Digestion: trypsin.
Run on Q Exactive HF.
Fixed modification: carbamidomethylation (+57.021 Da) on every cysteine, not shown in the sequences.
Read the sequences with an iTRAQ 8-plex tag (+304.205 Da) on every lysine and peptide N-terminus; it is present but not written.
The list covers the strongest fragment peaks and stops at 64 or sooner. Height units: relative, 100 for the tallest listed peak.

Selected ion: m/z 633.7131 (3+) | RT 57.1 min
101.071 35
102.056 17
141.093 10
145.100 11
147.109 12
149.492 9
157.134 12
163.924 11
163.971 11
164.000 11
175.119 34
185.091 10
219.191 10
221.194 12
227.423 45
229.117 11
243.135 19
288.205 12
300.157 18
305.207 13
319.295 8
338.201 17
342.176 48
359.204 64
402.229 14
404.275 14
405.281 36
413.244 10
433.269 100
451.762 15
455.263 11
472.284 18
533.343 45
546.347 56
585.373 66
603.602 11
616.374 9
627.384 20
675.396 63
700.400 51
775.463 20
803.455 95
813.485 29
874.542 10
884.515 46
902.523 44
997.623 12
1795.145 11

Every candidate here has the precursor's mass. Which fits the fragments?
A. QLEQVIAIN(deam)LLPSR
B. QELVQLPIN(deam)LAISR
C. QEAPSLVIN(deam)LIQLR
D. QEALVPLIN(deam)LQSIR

A. b and y ions that find a matching peak: 13 for A, 6 for B, 4 for C and 4 for D.

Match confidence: 0.99
Peak labels:
  175.119 y1
  359.204 y3
  472.284 y4
  585.373 y5
  700.400 y6
  813.485 y7
  884.515 y8
  997.623 y9
  433.269 b1
  546.347 b2
  675.396 b3
  803.455 b4
  902.523 b5
  342.176 y3-NH3
  455.263 y4-NH3
  405.281 a1
  775.463 a4
  185.091 int. PS
  229.117 int. IN(deam)
  243.135 int. LE
  300.157 int. AIN(deam)
  101.071 immonium Q
  102.056 immonium E